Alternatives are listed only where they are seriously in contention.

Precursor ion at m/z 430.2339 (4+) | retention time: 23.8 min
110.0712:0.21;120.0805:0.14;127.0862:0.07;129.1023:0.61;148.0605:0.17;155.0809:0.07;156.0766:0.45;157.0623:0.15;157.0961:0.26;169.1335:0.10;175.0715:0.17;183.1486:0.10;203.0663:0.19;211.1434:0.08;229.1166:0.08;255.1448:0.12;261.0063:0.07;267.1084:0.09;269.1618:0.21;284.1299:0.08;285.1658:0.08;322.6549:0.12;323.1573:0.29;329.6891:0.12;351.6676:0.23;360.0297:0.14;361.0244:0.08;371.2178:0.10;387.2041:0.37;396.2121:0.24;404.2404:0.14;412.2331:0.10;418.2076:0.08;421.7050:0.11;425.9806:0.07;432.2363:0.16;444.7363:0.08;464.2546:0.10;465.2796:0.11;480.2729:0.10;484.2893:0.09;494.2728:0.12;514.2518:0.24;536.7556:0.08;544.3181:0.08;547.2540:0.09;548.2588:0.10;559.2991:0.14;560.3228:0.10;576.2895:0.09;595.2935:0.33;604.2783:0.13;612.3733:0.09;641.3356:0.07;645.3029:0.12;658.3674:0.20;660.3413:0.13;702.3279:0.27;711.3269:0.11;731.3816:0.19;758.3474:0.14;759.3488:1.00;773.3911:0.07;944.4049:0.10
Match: RQFKSGSPVATFKQH, 0.99
Mass error: +0.3 ppm; Backbone bonds with an ion: 11 of 14; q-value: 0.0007
Fragment matches: 156.0766 is y1, 387.2041 is b7-H2O 2+, 396.2121 is b7 2+, 110.0712 is immonium H, 731.3816 is y6, 432.2363 is b3, 404.2404 is a3, 120.0805 is immonium F, 559.2991 is y4, 660.3413 is y5, 494.2728 is b9 2+, 464.2546 is y8 2+, 560.3228 is b4, 412.2331 is y3, 267.1084 is y2-NH3, 444.7363 is b8 2+, 284.1299 is y2, 285.1658 is b2, 425.9806 is parent-NH3 4+, 773.3911 is b7-H2O

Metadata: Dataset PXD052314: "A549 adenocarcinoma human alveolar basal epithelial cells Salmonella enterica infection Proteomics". The study covers Escherichia coli and Homo sapiens. Recorded for this sample: strain: A549; material: cells. Enzyme: none (no digestion step). Fragmentation: HCD; instrument: Orbitrap Exploris 480.